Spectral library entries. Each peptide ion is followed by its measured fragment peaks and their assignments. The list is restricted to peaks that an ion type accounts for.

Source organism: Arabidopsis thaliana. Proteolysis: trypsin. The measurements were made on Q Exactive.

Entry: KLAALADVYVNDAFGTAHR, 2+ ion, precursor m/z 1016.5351
120.082	39	Imm-F
136.076	35	Imm-Y
175.120	74	y1
185.130	8	LA internal
256.168	30	LAA internal
313.223	8	b3
327.202	10	AALA internal
383.218	10	y3
469.353	16	a5
497.348	31	b5
541.293	11	y5
568.383	31	b6
683.412	37	b7
688.358	11	y6
759.397	66	y7
782.475	11	b8
874.418	16	y8
945.556	10	b9
988.464	53	y9
1087.540	63	y10
1250.600	100	y11
1349.679	68	y12
1464.709	59	y13
1535.740	75	y14
1648.790	34	y15
1719.830	16	y16
Estimated confidence: 0.99

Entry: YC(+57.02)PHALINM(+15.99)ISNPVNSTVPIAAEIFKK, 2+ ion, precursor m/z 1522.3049
129.103	15	y1-H2O
207.124	5	PH-CO internal
235.122	15	PH internal
275.210	8	y2
276.172	10	FK internal
324.103	5	b2
353.220	6	PIAA internal
419.241	13	PHAL internal
422.279	14	y3
482.263	18	PIAAE internal
530.220	5	a4
532.324	5	PHALI internal
535.366	13	y4
558.215	12	b4
595.352	16	PIAAEI internal
601.255	7	a5
629.252	30	b5
664.412	8	y5
714.341	6	a6
735.448	12	y6
742.325	30	b6
806.483	18	y7
827.424	6	a7
855.423	33	b7
969.471	14	b8
1016.621	100	y9
1052.499	7	b9-CH4SO
1115.689	9	y10
1216.727	6	y11
1229.591	12	b10
1303.765	11	y12
1316.603	6	b11
1328.761	10	y25-CH4SO(2+)
1360.768	9	y25(2+)
1417.807	14	y13
1430.662	22	b12
1513.269	7	p-H2O(2+)
1513.778	15	p-NH3(2+)
1613.943	35	y15
1626.769	9	b14
1815.025	15	y17
1928.066	5	y18
2009.942	6	b18-H2O
2027.983	14	b18
2189.142	6	y20
Estimated confidence: 0.99

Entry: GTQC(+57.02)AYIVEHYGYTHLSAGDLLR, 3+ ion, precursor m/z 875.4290
129.067	12	AG internal
131.083	10	a2
133.044	6	Imm-C(cam)
136.076	19	Imm-Y
141.067	48	b2-H2O
158.094	14	y1-NH3
159.078	15	b2
175.120	43	y1
199.182	12	LL-CO internal
212.105	10	TQ-H2O internal
227.177	6	LL internal
230.117	6	TQ internal
232.076	13	C(+57.02)A internal
267.111	10	EH internal
269.126	41	b3-H2O
287.138	13	b3
289.100	17	QC(+57.02) internal
301.132	11	HY internal
360.137	6	QC(+57.02)A internal
366.181	17	VEH internal
376.227	6	YIV internal
395.141	29	C(+57.02)AY internal
401.289	52	y3
447.171	6	b4
479.265	6	IVEH internal
491.281	11	y9(2+)
500.197	6	b5-H2O
518.207	11	b5
573.342	19	y5
644.378	23	y6
651.850	12	y12(2+)
663.261	11	b6-H2O
681.274	6	b6
731.412	100	y7
776.352	6	b7-H2O
801.908	49	y14(2+)
802.412	55	y14(2+)+i
844.496	67	y8
857.426	28	y15-H2O(2+)
866.432	40	y15(2+)
907.456	5	y16-NH3(2+)
915.968	64	y16(2+)
963.495	11	y17-H2O(2+)
972.510	55	y17(2+)
981.556	49	y9
1054.043	65	y18(2+)
1082.608	34	y10
1089.565	52	y19(2+)
1169.578	40	y20(2+)
1225.087	12	y21-NH3(2+)
1245.662	11	y11
1302.691	77	y12
1465.755	53	y13
1625.721	6	b14-H2O
1731.856	16	y15
Estimated confidence: 0.99